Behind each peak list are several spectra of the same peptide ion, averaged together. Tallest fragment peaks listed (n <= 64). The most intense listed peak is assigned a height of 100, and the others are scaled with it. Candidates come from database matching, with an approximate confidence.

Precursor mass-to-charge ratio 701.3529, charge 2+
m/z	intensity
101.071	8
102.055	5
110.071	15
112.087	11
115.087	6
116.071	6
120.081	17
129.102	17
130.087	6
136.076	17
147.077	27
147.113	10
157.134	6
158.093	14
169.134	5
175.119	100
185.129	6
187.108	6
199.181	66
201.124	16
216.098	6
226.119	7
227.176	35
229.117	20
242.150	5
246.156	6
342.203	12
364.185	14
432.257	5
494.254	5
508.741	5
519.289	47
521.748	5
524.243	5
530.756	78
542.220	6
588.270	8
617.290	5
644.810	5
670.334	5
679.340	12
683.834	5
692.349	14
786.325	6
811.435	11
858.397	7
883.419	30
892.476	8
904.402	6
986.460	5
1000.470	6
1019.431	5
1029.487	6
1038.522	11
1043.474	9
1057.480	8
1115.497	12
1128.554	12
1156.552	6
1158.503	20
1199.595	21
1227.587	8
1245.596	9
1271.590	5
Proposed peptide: LIDGTVFDSSVAR, carrying a sodium ion in place of a proton (+21.982 Da) at an undetermined site, probability 99%
Annotation: 112.087 Imm-R-NH3; 120.081 Imm-F; 158.093 y1-NH3; 175.119 y1; 187.108 internal-SV; 199.181 a2; 201.124 internal-TV; 227.176 b2; 246.156 y2; 364.185 b3; 432.257 y4; 519.289 y5; 588.270 y11++; 617.290 y6-NH3; 644.810 y12++; 692.349 precursor-H2O++; 883.419 b8; 1029.487 a10; 1038.522 y10; 1057.480 b10; 1128.554 a11; 1156.552 b11; 1158.503 y11-NH3; 1199.595 a12; 1227.587 b12; 1271.590 y12-NH3

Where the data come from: The sample is from Escherichia coli. MS/MS fragmentation: HCD.